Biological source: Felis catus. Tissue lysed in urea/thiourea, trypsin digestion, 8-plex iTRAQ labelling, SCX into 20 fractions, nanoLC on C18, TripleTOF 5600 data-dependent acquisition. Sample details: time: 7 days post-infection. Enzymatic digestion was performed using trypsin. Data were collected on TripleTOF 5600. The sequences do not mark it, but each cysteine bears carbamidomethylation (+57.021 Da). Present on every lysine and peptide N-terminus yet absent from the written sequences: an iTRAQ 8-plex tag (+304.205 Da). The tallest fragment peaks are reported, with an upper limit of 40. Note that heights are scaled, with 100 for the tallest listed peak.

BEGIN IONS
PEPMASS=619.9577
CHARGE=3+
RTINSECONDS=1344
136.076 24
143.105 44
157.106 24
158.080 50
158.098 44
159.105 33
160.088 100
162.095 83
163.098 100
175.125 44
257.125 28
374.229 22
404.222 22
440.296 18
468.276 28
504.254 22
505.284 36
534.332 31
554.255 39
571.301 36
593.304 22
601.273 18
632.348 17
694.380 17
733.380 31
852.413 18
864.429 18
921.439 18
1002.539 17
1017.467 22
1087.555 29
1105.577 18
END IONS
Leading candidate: CQCPSGMTLDATGR - 0.90
Calculated monoisotopic mass: 1856.8486 Da | Bond coverage: 6 of 13 | Protein match: Fibrillin 1 (FBN1, A0ABI7XLN5) | Protein's organism: Felis catus | Order not shown by the fragments: C1-Q2, C3-S5, L9-D10, A11-R14
Interpreted peaks:
m/z 404.222: y(4)
m/z 593.304: b(2)
m/z 632.348: y(6)
m/z 733.380: y(7)
m/z 864.429: y(8)
m/z 921.439: y(9)